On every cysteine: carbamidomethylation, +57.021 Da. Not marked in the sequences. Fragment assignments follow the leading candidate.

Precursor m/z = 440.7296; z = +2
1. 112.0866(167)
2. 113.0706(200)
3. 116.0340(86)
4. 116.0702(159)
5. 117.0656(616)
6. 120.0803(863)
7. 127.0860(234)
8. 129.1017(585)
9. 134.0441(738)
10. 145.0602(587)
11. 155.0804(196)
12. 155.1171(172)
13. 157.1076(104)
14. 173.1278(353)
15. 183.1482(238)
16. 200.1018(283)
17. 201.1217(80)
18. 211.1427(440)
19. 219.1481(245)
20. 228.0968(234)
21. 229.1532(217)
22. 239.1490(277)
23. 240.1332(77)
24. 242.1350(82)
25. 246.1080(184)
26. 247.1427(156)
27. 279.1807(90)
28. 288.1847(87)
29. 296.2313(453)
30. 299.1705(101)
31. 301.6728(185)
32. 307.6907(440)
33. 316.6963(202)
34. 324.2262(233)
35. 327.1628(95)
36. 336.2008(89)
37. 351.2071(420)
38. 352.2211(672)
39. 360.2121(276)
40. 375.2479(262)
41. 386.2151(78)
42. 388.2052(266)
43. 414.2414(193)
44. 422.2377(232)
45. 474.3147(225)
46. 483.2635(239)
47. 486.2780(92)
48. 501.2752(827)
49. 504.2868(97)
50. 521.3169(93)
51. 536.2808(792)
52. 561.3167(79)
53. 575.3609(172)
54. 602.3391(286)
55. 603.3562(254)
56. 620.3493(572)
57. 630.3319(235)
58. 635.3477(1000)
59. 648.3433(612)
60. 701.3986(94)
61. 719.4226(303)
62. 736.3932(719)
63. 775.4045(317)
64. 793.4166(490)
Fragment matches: 134.0441 (y1+); 536.2808 (y4+); 635.3477 (y5+); 736.3932 (y6+); 793.4166 (y7+); 145.0602 (b2+); 246.1080 (b3+); 501.2752 (b5+); 648.3433 (b6+); 116.0340 (y1-H2O+); 775.4045 (y7-H2O+); 388.2052 (y7-H2O++); 228.0968 (b3-H2O+); 327.1628 (b4-H2O+); 483.2635 (b5-H2O+); 242.1350 (b5-H2O++); 630.3319 (b6-H2O+); 117.0656 (a2+); 620.3493 (a6+); 173.1278 (internal TV-CO); 201.1217 (internal TV); 219.1481 (internal FV-CO); 247.1427 (internal FV); 414.2414 (internal GTVR); 504.2868 (internal TVRF); 112.0866 (imm R-NH3); 120.0803 (imm F)
Top hit: SGTVRFVD, probability 0.99
Modified residues: none; Chemical formula: C38H61N11O13; Intensity explained: 56%; Source protein: Fructose-1,6-bisphosphatase class 2 (glpX, Q03224); Position in protein: 299-306; Organism: Bacillus subtilis; Observed mass: 879.445 Da; Specificity: one end was not made by the enzyme

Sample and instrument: The sample comes from Bacillus subtilis subsp. subtilis str. 168. The sample: strain: 168 trp+; material: cells (intracellular proteins); extract: Lys-C digest; method: Q Exactive, HCD. Peptide fragmentation: HCD.